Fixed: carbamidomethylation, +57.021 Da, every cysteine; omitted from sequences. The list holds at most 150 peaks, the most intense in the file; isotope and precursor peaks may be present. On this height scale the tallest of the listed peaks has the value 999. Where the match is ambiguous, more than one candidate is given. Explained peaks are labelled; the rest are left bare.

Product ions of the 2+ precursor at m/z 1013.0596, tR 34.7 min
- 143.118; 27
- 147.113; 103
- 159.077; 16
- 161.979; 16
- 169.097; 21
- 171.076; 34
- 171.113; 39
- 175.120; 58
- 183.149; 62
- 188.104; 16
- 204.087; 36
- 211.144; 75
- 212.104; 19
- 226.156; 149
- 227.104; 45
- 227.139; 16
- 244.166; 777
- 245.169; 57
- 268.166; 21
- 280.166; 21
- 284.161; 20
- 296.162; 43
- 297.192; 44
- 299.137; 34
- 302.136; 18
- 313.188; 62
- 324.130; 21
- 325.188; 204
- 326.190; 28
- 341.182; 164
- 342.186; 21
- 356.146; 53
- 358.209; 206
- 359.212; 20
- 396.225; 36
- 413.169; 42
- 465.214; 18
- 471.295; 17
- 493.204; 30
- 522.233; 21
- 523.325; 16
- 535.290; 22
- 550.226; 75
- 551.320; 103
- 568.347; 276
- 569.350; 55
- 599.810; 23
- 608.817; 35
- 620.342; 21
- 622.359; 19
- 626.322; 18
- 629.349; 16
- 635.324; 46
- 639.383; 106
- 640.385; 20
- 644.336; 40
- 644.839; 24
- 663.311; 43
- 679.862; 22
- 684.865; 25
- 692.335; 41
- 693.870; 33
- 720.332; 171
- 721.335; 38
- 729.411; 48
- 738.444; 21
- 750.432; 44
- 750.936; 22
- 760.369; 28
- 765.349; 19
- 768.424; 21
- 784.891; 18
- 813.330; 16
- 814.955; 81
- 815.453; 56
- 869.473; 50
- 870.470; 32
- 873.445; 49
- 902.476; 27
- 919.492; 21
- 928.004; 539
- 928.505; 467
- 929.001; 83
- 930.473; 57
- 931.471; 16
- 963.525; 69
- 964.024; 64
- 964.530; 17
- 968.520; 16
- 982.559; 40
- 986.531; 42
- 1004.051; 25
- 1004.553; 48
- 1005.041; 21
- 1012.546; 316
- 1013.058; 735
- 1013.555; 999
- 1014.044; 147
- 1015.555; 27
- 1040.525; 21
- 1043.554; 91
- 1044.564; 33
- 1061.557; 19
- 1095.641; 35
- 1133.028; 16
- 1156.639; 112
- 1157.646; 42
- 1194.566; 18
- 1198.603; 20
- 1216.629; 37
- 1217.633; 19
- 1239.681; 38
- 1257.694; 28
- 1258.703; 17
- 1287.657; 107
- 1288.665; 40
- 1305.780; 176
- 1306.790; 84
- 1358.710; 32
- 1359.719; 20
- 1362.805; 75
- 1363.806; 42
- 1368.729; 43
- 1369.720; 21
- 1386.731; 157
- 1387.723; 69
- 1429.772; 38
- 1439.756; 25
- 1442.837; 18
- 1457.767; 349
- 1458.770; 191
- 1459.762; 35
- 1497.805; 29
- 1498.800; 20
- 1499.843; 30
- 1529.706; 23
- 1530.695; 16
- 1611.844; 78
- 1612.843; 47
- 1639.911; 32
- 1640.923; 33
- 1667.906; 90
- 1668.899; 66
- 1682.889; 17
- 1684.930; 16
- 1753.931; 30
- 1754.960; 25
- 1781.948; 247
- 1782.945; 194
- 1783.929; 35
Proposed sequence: no reliable match
Measured neutral mass: 2024.105 Da

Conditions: The peptides result from digestion with trypsin. What were the spectra measured on? Q Exactive HF.